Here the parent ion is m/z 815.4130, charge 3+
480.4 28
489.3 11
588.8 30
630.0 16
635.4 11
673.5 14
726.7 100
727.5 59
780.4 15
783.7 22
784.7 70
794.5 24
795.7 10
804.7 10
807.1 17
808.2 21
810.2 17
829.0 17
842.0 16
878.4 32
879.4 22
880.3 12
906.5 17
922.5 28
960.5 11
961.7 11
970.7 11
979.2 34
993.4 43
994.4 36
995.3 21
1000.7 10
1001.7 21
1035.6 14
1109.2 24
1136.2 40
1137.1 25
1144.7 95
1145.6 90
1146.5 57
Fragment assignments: 489.3 -> y3 +WQR; 480.4 -> y5^2+ +K[TMT6plex]L; 588.8 -> y7^2+ +SE; 726.7 -> y9^2+ +FE; 878.4 -> b5; 993.4 -> b6 +D; 635.4 -> b3 or b8^2+; 879.4 -> b5 M+1
Best match: [TMT6plex]-FEEQDDFESEK[TMT6plex]LWQR
How sure: fairly high
Mods: a TMT 6/10/11-plex tag on the N-terminus and a TMT 6/10/11-plex tag on K11
Chemical formula: C104[13C]8H164N24[15N]2O35
Explained intensity: 24%
Backbone bonds with an ion: 5 of 14
Measured neutral mass: 2443.217 Da
Residues whose order the peaks leave open: F1-D5, F7-E8, S9-E10, K11-L12, W13-R15

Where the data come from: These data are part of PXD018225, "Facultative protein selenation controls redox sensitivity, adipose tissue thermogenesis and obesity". Taxonomy: Mus musculus. Cleaved with trypsin. Instrument used: LTQ Orbitrap Velos. Fragmentation used: CID. Expect fragment mass errors of up to 0.5 m/z.